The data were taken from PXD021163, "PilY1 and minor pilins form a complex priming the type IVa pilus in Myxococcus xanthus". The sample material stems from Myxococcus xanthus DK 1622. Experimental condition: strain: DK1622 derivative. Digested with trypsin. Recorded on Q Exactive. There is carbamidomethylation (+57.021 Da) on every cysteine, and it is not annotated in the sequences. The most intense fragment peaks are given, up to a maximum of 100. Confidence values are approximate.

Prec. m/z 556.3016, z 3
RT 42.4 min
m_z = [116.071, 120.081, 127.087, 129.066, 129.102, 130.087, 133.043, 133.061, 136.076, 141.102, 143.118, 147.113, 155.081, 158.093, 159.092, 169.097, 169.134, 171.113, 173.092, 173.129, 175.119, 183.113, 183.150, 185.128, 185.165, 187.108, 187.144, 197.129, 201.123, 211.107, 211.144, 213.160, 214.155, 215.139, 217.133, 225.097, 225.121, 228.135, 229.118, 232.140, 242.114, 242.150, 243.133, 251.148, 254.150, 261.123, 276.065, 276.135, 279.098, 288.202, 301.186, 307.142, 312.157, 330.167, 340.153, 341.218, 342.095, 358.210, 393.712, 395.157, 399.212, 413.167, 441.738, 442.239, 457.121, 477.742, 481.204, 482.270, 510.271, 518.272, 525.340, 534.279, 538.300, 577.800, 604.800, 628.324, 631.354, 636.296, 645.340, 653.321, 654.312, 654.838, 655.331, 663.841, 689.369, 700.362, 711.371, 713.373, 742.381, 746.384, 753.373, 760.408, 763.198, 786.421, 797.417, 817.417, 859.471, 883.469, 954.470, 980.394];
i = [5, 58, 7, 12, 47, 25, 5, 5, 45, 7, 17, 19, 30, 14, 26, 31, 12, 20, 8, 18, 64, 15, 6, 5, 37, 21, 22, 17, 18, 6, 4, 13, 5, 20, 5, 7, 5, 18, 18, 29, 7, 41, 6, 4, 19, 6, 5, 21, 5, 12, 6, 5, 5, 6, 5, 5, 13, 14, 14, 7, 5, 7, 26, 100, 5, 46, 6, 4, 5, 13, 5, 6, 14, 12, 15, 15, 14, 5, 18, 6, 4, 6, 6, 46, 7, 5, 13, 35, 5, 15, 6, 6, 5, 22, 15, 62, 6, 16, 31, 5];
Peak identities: 175.119 -> y(1) +R; 518.272 -> y(5); 631.354 -> y(6) +L; 817.417 -> y(8) +GE; 954.470 -> y(9) +H; 477.742 -> y(9)^2; 534.279 -> y(10)^2 +L; 577.800 -> y(11)^2 +S; 628.324 -> y(12)^2 +T; 663.841 -> y(13)^2 +A; 713.373 -> y(14)^2 +V; 129.066 -> b(2) +AG; 242.150 -> b(3) +I; 341.218 -> b(4) +V; 711.371 -> b(15)^2; 158.093 -> y(1)-NH3; 742.381 -> y(7)-H2O; 654.838 -> y(13)-H2O^2; 655.331 -> y(13)-NH3^2; 214.155 -> a(3); 312.157 -> int ELS-H2O; 330.167 -> int ELS
Top hit: AGIVATSLHGELSQGAR
Probability: 99%
Calculated monoisotopic mass: 1665.8798 Da
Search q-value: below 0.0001
Protein match: ATP-dependent RNA helicase RhlE (rhlE, Q1D1U1)
Organism: Myxococcus xanthus
Precursor neutral mass: 1665.883 Da